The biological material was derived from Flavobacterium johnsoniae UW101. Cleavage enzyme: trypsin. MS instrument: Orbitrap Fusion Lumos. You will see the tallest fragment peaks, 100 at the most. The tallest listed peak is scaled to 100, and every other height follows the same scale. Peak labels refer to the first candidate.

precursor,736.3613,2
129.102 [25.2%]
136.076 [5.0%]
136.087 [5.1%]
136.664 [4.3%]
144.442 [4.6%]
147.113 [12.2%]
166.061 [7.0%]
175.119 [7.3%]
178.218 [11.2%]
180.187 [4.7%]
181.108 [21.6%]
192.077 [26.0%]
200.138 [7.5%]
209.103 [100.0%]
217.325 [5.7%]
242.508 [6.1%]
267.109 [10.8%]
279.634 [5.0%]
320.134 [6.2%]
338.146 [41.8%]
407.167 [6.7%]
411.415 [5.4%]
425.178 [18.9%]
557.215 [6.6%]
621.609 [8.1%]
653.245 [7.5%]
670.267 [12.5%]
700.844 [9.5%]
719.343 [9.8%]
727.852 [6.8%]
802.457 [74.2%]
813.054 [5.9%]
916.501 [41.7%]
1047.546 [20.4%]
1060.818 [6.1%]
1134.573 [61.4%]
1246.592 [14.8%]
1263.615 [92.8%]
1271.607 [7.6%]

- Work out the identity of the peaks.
  209.103: b2
1263.615: y11
802.457: y7
1134.573: y10
338.146: b3
916.501: y8
181.108: a2
1047.546: y9
425.178: b4
1246.592: y11-NH3
670.267: b6
267.109: internal HE
700.844: y12(2+)
175.119: y1
727.852: prec-NH3(2+)
407.167: b4-H2O
320.134: b3-H2O

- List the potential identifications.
  1. AHESMNPNGVIFR (confidence 0.99)

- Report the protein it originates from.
  Uncharacterized protein (Fjoh_0752, A5FLY0), residues 37 to 49.

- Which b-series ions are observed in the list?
  b2, b3, b4 and b6.

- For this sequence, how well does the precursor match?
  The m/z calculates to 736.3592, so the error is +2.9 ppm.